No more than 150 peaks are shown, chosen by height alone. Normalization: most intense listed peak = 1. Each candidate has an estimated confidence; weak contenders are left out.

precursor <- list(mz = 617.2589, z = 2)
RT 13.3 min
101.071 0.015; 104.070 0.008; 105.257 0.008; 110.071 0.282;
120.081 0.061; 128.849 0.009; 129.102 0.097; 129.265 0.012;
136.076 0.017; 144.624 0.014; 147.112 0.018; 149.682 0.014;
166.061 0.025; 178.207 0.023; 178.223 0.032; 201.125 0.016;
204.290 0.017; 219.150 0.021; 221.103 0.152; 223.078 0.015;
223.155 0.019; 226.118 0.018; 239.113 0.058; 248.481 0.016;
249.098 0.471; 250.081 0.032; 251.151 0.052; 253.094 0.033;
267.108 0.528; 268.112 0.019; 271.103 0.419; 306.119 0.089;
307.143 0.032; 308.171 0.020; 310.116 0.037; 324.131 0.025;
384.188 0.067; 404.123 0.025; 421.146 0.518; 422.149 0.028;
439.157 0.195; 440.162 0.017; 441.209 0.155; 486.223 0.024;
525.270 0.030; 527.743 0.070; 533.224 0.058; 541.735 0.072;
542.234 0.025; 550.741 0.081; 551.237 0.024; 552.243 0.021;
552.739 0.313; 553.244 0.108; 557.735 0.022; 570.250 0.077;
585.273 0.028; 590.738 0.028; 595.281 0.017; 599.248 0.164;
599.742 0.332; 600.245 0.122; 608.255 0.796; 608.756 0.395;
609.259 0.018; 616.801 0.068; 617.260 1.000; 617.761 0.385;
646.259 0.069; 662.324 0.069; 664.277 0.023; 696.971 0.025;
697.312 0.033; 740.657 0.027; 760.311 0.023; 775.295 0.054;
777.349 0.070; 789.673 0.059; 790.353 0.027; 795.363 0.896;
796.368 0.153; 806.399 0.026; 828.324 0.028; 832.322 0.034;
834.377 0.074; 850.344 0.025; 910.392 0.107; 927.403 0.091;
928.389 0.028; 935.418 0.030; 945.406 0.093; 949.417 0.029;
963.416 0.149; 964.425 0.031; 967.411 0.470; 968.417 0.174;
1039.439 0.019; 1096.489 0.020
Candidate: EHGDPQEGLHD 0.99
Modified residues: none; Molecular formula: C50H72N16O21; Calculated monoisotopic mass: 1232.5058 Da; Precursor mass error: -2.1 ppm; Matched intensity: 80%; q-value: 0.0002; Order taken from the database: P5-Q6
Fragment ions:
271.103 → y2
384.188 → y3
441.209 → y4
570.250 → y5
795.363 → y7
910.392 → y8
967.411 → y9
552.739 → y10^2
267.108 → b2
324.131 → b3
439.157 → b4
963.416 → b9
550.741 → b10^2
253.094 → y2-H2O
777.349 → y7-H2O
249.098 → b2-H2O
306.119 → b3-H2O
421.146 → b4-H2O
646.259 → b6-H2O
775.295 → b7-H2O
832.322 → b8-H2O
945.406 → b9-H2O
541.735 → b10-H2O^2
239.113 → a2
935.418 → a9
608.255 → parent-H2O^2
617.260 → parent^2
223.155 → int LH-CO
226.118 → int PQ
251.151 → int LH
308.171 → int GLH
310.116 → int HGD
525.270 → int PQEGL
662.324 → int PQEGLH
101.071 → imm(Q)
110.071 → imm(H)
268.112 → b2+i
422.149 → b4-H2O+i
440.162 → b4+i
542.234 → b10-H2O^2+i
551.237 → b10^2+i
553.244 → y10^2+i
608.756 → parent-H2O^2+i
609.259 → parent-H2O^2+2i
617.761 → parent^2+i
796.368 → y7+i
964.425 → b9+i
968.417 → y9+i

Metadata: Fragmentation by HCD; spectra measured on Orbitrap Fusion ETD. Material: synthetic peptides.